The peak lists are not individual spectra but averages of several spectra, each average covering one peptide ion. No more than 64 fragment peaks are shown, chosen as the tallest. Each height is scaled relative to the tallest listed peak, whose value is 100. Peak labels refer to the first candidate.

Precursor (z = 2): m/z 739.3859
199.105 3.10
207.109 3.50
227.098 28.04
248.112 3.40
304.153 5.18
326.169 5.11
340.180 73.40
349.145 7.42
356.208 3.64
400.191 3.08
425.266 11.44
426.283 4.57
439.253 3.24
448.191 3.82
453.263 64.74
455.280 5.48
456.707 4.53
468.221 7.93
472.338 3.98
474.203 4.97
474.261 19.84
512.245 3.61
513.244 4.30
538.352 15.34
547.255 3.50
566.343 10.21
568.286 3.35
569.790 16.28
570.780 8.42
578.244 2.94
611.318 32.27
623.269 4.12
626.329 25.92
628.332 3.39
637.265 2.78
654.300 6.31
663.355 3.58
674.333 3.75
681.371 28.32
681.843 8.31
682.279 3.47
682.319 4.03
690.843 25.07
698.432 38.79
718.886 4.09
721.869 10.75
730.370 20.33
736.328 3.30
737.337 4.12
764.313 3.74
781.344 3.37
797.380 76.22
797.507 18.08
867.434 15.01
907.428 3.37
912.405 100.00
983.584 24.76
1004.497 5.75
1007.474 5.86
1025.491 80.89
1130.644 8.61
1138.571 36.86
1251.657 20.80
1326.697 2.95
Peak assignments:
a2 199.105
b2 227.098
y2 304.153
b3 340.180
EIL internal 356.208
a4 425.266
y8-NH3 2+ 448.191
b4 453.263
ILLD internal 455.280
y8 2+ 456.707
y4 474.261
y9 2+ 513.244
a5 538.352
b5 566.343
y10 2+ 569.790
y5 611.318
y11 2+ 626.329
b6-H2O 663.355
b6 681.371
y12-H2O 2+ 681.843
y12 2+ 690.843
precursor-H2O 2+ 730.370
y7 797.380
b8 867.434
y8 912.405
b9 1004.497
y9-H2O 1007.474
y9 1025.491
y10 1138.571
y11 1251.657
Peptide: PEILLDGEHGIER
Reliability: secure

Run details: Material from Zea mays was analysed. Ions fragmented via CID.